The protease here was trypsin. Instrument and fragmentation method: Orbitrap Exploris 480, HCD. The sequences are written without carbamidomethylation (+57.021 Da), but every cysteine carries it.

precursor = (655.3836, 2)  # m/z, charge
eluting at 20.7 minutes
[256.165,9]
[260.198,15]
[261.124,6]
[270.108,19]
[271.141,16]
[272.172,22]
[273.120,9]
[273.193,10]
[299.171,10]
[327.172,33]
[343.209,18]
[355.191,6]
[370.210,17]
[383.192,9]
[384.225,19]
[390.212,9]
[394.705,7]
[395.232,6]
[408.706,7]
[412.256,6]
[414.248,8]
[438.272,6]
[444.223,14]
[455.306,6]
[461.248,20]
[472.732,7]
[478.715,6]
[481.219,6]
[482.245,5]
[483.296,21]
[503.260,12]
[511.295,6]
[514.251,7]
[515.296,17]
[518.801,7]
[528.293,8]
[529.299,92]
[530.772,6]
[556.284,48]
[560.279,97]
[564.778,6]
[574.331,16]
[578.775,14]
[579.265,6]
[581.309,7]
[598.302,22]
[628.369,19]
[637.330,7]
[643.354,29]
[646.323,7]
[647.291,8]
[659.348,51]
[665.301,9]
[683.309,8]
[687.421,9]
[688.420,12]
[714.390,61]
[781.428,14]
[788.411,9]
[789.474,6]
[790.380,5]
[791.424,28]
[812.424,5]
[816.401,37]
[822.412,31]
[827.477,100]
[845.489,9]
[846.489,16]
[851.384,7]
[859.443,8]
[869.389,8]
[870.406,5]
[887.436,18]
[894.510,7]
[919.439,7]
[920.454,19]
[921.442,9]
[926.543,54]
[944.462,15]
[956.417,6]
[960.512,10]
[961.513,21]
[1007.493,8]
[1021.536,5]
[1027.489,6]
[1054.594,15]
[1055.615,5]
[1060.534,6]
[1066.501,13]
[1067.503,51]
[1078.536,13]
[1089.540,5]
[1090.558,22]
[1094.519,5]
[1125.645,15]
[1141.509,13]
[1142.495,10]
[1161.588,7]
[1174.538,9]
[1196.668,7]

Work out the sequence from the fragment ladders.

The neutral mass of the precursor (m/z 655.3836, 2+) is 1308.753 Da.

The y ions, taken from the C-terminus, build up from water plus a proton (19.018):
y2 272.172: +253.154 = perhaps P + R (order unknown)
y3 343.209: +71.037 = A
y4 414.248: +71.039 = A
y5 515.296: +101.048 = T
y6 643.354: +128.058 = Q
y7 714.390: +71.036 = A
y8 827.477: +113.087 = L/I
y9 926.543: +99.066 = V
y10 1054.594: +128.051 = Q
y11 1125.645: +71.051 = A
y12 1196.668: +71.023 = A
From the last y ion to the whole peptide (MH+): 113.09 = L/I

b ladder, starting at 1.007 for a proton, read from the N-terminus:
b 256.165: +255.158 = perhaps R + V (order unknown)
b 384.225: +128.060 = Q
b 483.296: +99.071 = V

The steps fix LAAQVLAQTAA[gap 253.154], where a mass stands for residues that they leave open. Each L may be isoleucine.

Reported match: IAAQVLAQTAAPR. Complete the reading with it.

253.154 Da is PR, whose residues add up to 253.154.
Total: 1308.751 Da calculated, 1308.753 Da from the precursor.

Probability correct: 0.99
Marked peaks:
| m/z | ion |
|---|---|
| 256.165 | b3 |
| 271.141 | AAQ internal |
| 272.172 | y2 |
| 299.171 | AQV internal |
| 343.209 | y3 |
| 370.210 | AAQV internal |
| 384.225 | b4 |
| 412.256 | AQVL internal |
| 414.248 | y4 |
| 483.296 | b5 |
| 515.296 | y5 |
| 518.801 | y10-H2O(2+) |
| 643.354 | y6 |
| 714.390 | y7 |
| 827.477 | y8 |
| 926.543 | y9 |
| 1054.594 | y10 |
| 1125.645 | y11 |
| 1196.668 | y12 |
Likely interfering peptide: NAHSATTWSGQYVGGAEAR (3+), giving b5 481.219, y5 503.260, y6 560.279, y7 659.348, b7 683.309, y8 822.412, b8 869.389, y10 1007.493, y11 1094.519, b11 1141.509